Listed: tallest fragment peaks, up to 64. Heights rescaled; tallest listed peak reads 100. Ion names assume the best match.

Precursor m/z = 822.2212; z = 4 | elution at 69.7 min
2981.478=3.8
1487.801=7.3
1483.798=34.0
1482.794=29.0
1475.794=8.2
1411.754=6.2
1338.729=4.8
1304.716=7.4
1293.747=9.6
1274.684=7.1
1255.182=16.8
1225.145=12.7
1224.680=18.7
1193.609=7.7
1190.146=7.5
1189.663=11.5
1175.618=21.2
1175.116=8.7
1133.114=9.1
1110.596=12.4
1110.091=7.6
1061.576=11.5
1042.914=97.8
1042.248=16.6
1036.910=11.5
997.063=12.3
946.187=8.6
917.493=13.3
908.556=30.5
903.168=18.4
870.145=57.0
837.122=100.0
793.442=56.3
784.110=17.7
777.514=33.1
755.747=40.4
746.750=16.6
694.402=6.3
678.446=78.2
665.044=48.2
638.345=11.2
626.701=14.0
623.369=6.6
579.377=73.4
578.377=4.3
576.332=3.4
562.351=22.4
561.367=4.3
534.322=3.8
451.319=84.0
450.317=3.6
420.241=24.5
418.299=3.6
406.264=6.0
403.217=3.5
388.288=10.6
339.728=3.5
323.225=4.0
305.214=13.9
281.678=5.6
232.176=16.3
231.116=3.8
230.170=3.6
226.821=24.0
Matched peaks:
b17 3+ 837.122
y1 451.319
y3 678.446
y2 579.377
b18 3+ 870.145
b16 3+ 793.442
b12 3+ 665.044
b15 3+ 755.747
y4 777.514
y5 908.556
y2-NH3 562.351
b19 3+ 903.168
b17 2+ 1255.182
b11 3+ 626.701
intact tag 305.214
b12 2+ 997.063
b7 1061.576
b16 2+ 1189.663
y9 1293.747
b15 2+ 1133.114
b18 2+ 1304.716
b1 406.264
y2-NH3 2+ 281.678
y2-H2O 561.367
b2 534.322
internal MV 231.116
y3 2+ 339.728
Rank 1: [TMTpro]-TQGVELEIRK[TMTpro]DDGNTIMVVQK[TMTpro]
Assignment confidence: almost certain, 99%
Chemical formula: C124[13C]21H248N32[15N]6O44S; Calculated mass: 3284.8584 Da; Mass error: -0.8 ppm; Share of listed intensity explained: 61%; Backbone bonds with an ion: 11 of 20; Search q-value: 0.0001

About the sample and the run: Peptides were generated by digestion with trypsin. MS/MS acquired on Orbitrap Fusion Lumos.